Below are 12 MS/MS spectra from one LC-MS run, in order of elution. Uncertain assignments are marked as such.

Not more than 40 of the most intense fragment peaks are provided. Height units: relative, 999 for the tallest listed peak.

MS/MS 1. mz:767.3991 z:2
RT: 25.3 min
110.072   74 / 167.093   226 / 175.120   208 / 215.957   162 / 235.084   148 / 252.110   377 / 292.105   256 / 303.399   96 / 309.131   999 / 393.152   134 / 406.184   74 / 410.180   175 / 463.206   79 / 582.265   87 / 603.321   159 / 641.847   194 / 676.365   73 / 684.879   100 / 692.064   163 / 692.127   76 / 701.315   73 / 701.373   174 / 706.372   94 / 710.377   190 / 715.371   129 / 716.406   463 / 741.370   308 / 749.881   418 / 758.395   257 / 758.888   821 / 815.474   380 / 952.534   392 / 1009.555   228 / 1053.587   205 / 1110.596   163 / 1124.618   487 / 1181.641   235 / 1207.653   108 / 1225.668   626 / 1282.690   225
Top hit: unknown

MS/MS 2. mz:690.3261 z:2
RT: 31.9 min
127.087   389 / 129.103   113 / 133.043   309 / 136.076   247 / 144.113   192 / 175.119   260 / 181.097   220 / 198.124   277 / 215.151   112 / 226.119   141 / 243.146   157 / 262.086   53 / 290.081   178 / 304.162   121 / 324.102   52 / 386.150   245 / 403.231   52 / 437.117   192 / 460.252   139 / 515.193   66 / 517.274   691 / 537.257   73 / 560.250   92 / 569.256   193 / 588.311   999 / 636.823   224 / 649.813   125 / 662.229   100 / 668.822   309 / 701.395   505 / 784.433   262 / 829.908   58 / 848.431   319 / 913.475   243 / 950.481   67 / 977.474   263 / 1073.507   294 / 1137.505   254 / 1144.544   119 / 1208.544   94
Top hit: K(carb)AC(cam)EM(ox)IAGGVER
Probability: 80%
Competing matches: (carb)-KAC(cam)EM(ox)IAGGVER 10%
Organism: Methanococcus maripaludis
Interpreted peaks (best match): 588.311 y6+; 517.274 y5+; 701.395 y7+; 848.431 y8+; 133.043 imm(C(cam)); 1073.507 y10-CH4SO+; 977.474 y9+; 784.433 y8-CH4SO+; 175.119 y1+; 1137.505 y10+; 386.150 b3-NH3+; 913.475 y9-CH4SO+; 569.256 y10++; 144.113 a1+; 437.117 internal C(cam)EM(ox); 290.081 internal C(cam)E; 243.146 b2+; 226.119 b2-NH3+; 460.252 y4+; 304.162 y2+; 1144.544 y11-CH4SO+; 215.151 a2+; 662.229 b5-NH3+; 1208.544 y11+; 560.250 y10-H2O++; 537.257 y10-CH4SO++; 515.193 b4-NH3+; 262.086 internal C(cam)E-CO; 403.231 y3+

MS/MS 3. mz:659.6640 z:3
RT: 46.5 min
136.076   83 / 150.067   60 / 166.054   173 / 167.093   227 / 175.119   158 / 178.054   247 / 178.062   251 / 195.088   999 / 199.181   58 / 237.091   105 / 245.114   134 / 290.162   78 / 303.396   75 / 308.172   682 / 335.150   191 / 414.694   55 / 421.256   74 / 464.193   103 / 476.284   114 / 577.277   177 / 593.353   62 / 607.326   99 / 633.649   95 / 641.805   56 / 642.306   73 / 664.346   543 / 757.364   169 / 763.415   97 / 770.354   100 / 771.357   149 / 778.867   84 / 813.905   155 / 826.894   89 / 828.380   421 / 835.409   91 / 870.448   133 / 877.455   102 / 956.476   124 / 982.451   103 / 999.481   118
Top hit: GHLIGAESNVK(succ)GHLEC(cam)R
Probability: 90%
Chemical formula: C82H133N27O28S; Backbone bonds with an ion: 8 of 16
Interpreted peaks: 195.088 b2+; 308.172 b3+; 167.093 a2+; 335.150 y2+; 577.277 y4+; 175.119 y1+; 771.357 y6+; 982.451 y7-NH3+; 464.193 y3+; 770.354 y13-NH3++; 835.409 y14++; 826.894 y14-NH3++; 778.867 y13++; 290.162 b3-H2O+; 421.256 b4+

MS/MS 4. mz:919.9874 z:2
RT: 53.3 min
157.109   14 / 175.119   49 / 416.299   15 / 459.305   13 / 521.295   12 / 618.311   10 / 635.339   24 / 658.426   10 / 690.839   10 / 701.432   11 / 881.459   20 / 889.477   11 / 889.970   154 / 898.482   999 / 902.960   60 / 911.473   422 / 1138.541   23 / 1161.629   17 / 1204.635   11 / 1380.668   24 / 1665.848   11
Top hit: RNHLNPNYELEK(carb)LR
Probability: 40%
Interpreted peaks: 911.473 prec-NH3++; 175.119 y1+; 635.339 b5+; 1380.668 b11+; 1138.541 b9+; 157.109 y1-H2O+; 459.305 y3+; 521.295 b4+; 1204.635 y9+; 1665.848 y13-NH3+; 701.432 y5+; 618.311 b5-NH3+; 690.839 b11++

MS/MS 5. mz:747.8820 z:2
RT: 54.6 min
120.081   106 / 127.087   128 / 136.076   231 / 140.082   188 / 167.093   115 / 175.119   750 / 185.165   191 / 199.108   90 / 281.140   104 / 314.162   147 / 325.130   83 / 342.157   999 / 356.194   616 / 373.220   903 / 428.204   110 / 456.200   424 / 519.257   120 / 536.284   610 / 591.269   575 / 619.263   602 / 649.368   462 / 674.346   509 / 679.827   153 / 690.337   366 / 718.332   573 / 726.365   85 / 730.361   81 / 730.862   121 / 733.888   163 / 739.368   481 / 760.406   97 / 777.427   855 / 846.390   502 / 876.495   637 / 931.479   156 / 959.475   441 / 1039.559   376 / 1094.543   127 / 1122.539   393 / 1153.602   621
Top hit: FH(cam)NYVQLYPTR
Probability: 70%
Interpreted peaks: 342.157 b2+; 373.220 y3+; 777.427 y6+; 175.119 y1+; 876.495 y7+; 1153.602 y9+; 356.194 y3-NH3+; 536.284 y4+; 619.263 b4+; 591.269 a4+; 718.332 b5+; 674.346 y10++; 846.390 b6+; 739.368 prec-NH3++; 649.368 y5+; 959.475 b7+; 456.200 b3+; 1122.539 b8+; 1039.559 y8+; 690.337 a5+; 136.076 imm(Y); 931.479 a7+; 314.162 a2+; 1094.543 a8+; 519.257 y4-NH3+; 428.204 a3+; 120.081 imm(F); 760.406 y6-NH3+; 199.108 internal PT

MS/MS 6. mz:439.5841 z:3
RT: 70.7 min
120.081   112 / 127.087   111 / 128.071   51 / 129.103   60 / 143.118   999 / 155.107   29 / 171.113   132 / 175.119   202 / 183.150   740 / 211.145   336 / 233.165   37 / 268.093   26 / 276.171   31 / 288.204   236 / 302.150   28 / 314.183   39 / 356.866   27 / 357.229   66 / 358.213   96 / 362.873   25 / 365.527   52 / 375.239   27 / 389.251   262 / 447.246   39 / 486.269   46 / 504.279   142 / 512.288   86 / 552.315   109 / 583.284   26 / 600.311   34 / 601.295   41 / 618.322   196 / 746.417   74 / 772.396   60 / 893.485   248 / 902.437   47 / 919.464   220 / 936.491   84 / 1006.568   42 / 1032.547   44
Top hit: no peptide assigned

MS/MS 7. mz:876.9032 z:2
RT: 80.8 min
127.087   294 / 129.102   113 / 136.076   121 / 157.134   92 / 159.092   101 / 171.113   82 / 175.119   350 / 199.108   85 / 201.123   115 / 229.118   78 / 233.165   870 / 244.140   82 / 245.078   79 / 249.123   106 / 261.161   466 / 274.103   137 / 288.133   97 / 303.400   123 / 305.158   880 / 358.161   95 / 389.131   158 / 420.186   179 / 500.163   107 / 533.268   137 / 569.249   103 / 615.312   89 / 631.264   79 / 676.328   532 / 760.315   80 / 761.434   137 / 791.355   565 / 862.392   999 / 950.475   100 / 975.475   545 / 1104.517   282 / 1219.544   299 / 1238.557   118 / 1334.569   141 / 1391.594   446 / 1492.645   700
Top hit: IFTGDDELADE(cam)LDSR
Probability: 50%
Competing matches: IFTGDDELADELD(cam)SR 25%
Interpreted peaks (best match): 862.392 y7+; 233.165 a2+; 1492.645 y13+; 791.355 y6+; 975.475 y8+; 676.328 y5+; 261.161 b2+; 1391.594 y12+; 175.119 y1+; 1219.544 y10+; 1104.517 y9+; 389.131 internal TGDD; 1334.569 y11+; 274.103 internal TGD; 201.123 internal LD-CO; 249.123 internal FT; 358.161 internal DEL; 244.140 y2-H2O+; 760.315 b7-H2O+; 245.078 internal DE; 229.118 internal LD

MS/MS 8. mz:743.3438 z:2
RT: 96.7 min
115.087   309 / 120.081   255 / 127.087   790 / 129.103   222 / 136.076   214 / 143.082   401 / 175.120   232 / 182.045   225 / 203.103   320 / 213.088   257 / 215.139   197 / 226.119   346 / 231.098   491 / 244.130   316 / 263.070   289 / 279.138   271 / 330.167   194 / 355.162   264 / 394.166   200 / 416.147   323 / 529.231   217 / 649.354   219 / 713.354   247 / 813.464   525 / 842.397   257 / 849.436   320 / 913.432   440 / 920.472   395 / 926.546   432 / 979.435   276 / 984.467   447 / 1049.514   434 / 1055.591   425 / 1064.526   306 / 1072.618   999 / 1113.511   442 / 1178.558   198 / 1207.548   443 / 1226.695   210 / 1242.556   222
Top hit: AATEEAAEALIDM(ox)L + a sodium ion in place of a proton (+21.982 Da) (site open)
Probability: 90%
Interpreted peaks: 984.467 y9+; 1207.548 b12+; 1113.511 y10+; 913.432 y8+; 1049.514 y10-CH4SO+; 143.082 b2+; 920.472 y9-CH4SO+; 226.119 b3-H2O+; 849.436 y8-CH4SO+; 244.130 b3+; 115.087 a2+; 979.435 b10+; 279.138 y2+; 355.162 b4-H2O+; 842.397 y7+; 1242.556 y11+; 394.166 y3+; 1178.558 y11-CH4SO+; 215.139 y2-CH4SO+; 330.167 y3-CH4SO+

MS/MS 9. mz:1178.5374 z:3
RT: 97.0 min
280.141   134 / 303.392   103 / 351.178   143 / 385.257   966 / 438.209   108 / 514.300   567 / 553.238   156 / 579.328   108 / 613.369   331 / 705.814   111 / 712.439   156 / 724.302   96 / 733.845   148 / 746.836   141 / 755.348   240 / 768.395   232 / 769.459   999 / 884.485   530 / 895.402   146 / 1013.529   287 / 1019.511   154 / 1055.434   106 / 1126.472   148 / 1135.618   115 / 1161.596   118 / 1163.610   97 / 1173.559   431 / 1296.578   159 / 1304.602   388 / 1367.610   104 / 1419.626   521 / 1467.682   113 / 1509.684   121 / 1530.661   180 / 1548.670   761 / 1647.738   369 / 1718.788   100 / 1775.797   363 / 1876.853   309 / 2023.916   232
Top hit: AAHASN(deam)GNKC(cam)AGLNVFTGEVEDMC(cam)DN(deam)GVVEPLR
Probability: 85%
Chemical formula: C145H229N43O54S3; Backbone bonds with an ion: 13 of 32; Organism: Methanococcus maripaludis
Interpreted peaks: 769.459 y7+; 385.257 y3+; 514.300 y4+; 884.485 y8+; 613.369 y5+; 553.238 b6+; 712.439 y6+; 733.845 b15++; 351.178 b4+; 280.141 b3+; 438.209 b5+; 1367.610 b14+; 724.302 b8+

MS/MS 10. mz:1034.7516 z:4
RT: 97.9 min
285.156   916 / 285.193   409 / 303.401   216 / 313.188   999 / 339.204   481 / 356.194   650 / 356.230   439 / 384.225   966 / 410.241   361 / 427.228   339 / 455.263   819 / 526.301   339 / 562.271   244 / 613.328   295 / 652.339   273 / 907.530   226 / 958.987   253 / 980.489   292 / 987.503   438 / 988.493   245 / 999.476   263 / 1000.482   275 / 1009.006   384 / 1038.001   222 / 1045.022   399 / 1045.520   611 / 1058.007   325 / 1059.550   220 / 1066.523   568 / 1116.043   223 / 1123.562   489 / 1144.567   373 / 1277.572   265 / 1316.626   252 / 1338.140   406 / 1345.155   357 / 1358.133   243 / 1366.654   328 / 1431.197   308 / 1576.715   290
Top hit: AAVAAAASGISVC(cam)M(ox)ATGNSNAGVNGWYLSQLLHK(cm)EYHSR
Probability: 25%
Interpreted peaks: 313.188 b4+; 384.225 b5+; 285.156 internal AAAA; 455.263 b6+; 1045.520 y16++ isotope; 356.230 a5+; 285.193 a4+; 1045.022 y16++; 526.301 b7+; 613.328 b8+; 652.339 b9-H2O+; 562.271 y4+

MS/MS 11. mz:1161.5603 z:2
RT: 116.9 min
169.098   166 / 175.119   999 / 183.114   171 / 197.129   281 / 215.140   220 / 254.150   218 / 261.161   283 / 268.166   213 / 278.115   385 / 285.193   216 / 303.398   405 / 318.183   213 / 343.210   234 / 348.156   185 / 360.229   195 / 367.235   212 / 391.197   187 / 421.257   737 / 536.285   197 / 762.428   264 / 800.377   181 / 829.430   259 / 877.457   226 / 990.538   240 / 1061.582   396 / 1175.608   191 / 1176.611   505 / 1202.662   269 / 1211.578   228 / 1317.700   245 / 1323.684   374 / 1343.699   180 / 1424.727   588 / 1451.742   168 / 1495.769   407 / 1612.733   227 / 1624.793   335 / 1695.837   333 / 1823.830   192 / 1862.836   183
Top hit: TTYNFAEATFDALNNLN(deam)FVR
Probability: 80%
Competing matches: TTYNFAEATFDALN(deam)NLNFVR 15%
Organism: Methanococcus maripaludis
Interpreted peaks (best match): 175.119 y1+; 421.257 y3+; 1424.727 y12+; 1176.611 y10+; 1495.769 y13+; 1061.582 y9+; 278.115 internal YN; 1323.684 y11+; 1624.793 y14+; 1695.837 y15+; 990.538 y8+; 877.457 y7+; 536.285 y4+; 348.156 b3-H2O+

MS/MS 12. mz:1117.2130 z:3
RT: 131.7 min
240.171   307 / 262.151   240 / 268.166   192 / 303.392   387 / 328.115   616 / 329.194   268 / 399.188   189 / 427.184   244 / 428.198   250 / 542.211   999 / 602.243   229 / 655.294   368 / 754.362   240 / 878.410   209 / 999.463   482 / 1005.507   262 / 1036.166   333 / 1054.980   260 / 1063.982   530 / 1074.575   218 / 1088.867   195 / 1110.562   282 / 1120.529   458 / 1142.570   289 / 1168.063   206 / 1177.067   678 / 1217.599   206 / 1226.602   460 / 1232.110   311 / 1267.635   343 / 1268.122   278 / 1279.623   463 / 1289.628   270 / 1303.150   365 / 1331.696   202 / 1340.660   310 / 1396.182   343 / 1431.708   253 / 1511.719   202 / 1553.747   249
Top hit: EIPDDVDIVLLEGSVC(cam)LSDHHAMEVALESR via the M+1 peak
Probability: 90%
Chemical formula: C142H230N38O51S2; Backbone bonds with an ion: 11 of 29
Interpreted peaks: 542.211 internal PDDVD; 1177.067 y21++; 328.115 internal PDD; 1063.982 y19++; 999.463 y18++; 1279.623 y11+; 1226.602 y22++; 1120.529 y20++; 655.294 internal PDDVDI; 1036.166 y28+++; 1340.660 y24++; 1142.570 y10+; 1005.507 y9+; 1054.980 y19-H2O++; 1553.747 y28++; 427.184 internal PDDV; 262.151 y2+; 1168.063 y21-H2O++; 1217.599 y22-H2O++

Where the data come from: The material is from Methanococcus maripaludis. The sample: strain: JJ (DSM 2067); genome: CP026606; material: cells; medium: McSe medium. Proteins were digested with trypsin. Fragment spectra were generated by HCD and measured on Q Exactive.